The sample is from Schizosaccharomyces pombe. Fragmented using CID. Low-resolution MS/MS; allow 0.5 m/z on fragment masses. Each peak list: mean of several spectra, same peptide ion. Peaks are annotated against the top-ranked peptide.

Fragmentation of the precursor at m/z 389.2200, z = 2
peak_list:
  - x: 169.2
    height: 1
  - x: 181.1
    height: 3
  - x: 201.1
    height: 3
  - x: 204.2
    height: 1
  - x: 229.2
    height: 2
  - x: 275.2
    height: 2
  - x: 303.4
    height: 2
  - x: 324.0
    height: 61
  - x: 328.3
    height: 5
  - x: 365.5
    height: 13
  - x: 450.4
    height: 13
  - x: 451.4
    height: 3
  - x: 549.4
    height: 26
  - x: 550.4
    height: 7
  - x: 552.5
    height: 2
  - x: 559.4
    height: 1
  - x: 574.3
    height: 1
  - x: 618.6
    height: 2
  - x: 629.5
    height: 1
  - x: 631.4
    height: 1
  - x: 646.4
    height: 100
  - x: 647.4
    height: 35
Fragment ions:
- 201.1: a2
- 204.2: y2
- 229.2: b2
- 324.0: y6 2+
- 328.3: b3
- 450.4: y4
- 451.4: y4 13C
- 549.4: y5
- 550.4: y5 13C
- 631.4: b6
- 646.4: y6
- 647.4: y6 13C
Best match: MPVFVGK 0.99
Modifications: none; Molecular formula: C37H60N8O8S; Cleavages seen: 5 of 6; Protein: Elongation factor 1-gamma (tef3, P40921); Location: 52-58; Species: Schizosaccharomyces pombe; Residues whose order the peaks leave open: F4-V5